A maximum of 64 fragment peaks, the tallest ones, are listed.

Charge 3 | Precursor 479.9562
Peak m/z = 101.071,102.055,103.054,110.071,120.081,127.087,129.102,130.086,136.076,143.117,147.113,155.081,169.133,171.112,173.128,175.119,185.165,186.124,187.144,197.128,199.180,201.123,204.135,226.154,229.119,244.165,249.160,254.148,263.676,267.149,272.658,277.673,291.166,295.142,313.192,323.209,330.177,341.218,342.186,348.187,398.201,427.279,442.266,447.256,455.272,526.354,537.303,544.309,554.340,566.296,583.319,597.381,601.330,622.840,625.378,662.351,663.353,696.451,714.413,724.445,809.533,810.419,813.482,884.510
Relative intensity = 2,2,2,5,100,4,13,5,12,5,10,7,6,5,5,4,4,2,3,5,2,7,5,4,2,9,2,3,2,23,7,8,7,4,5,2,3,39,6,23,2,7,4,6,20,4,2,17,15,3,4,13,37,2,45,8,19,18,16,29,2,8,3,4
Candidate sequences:
1. RGQLVAVIGPVGSGK [high, 99%]
Molecular formula: C63H112N20O18
Mass error: +0.3 ppm
Bond coverage: 12 of 14
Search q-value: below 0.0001
Peaks accounted for:
625.378	b6+
341.218	internal QLV
601.330	y7+
724.445	b7+
348.187	y4+
455.272	b4+
696.451	a7+
544.309	y6+
714.413	y8+
554.340	b5+
597.381	a6+
129.102	y1-H2O+
147.113	y1+
277.673	b5++
155.081	internal GP
291.166	y3+
427.279	a4+
272.658	y6++
169.133	internal PV-CO
447.256	y5+
342.186	b3+
313.192	b6++
171.112	internal VA
204.135	y2+
130.086	y1-NH3+
143.117	internal VA-CO
197.128	internal PV
127.087	internal GP-CO
884.510	y10+
583.319	y7-H2O+
330.177	y4-H2O+
813.482	y9+
254.148	internal GPV
186.124	y2-H2O+
101.071	immonium Q
398.201	internal PVGSG

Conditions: Sampled organism(s): Drosophila melanogaster. Proteins were proteolysed with trypsin. Spectra from Q Exactive, fragmentation method HCD.